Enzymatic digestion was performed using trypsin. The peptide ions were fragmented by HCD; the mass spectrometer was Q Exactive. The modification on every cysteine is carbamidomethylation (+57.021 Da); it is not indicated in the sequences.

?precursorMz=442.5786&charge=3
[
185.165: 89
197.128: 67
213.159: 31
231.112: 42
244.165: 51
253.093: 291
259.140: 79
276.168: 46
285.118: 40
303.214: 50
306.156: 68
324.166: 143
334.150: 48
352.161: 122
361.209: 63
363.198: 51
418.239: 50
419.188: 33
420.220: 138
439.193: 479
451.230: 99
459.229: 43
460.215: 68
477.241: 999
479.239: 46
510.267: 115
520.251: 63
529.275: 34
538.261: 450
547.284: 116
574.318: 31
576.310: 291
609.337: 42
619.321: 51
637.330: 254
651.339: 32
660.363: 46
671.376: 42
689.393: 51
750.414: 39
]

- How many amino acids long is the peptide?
  Length: 13 residues.

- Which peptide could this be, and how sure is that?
  SVHDVVLVGGSTR (confidence 99%)

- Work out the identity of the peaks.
    276.168 y2
  363.198 y3
  420.220 y4
  477.241 y5
  576.310 y6
  689.393 y7
  324.166 b3
  439.193 b4
  538.261 b5
  637.330 b6
  750.414 b7
  259.140 y2-NH3
  459.229 y5-H2O
  460.215 y5-NH3
  671.376 y7-H2O
  306.156 b3-H2O
  520.251 b5-H2O
  619.321 b6-H2O
  510.267 a5
  609.337 a6
  185.165 int VL-CO
  213.159 int VL
  253.093 int HD
  352.161 int VHD
  451.230 int VHDV

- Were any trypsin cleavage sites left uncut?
  Zero missed sites.

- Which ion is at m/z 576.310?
  The peak at m/z 576.310 is assigned to y6, which represents the last 6 residues (VGGSTR), charge 1+.

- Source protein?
  Heat shock 70 kDa protein (LMXM_28_2770, E9B099), residues 333 to 345; the same sequence is also encoded elsewhere (other genes: 1).

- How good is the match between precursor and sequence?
  The mass error is +3.1 ppm, as the calculated m/z is 442.5772.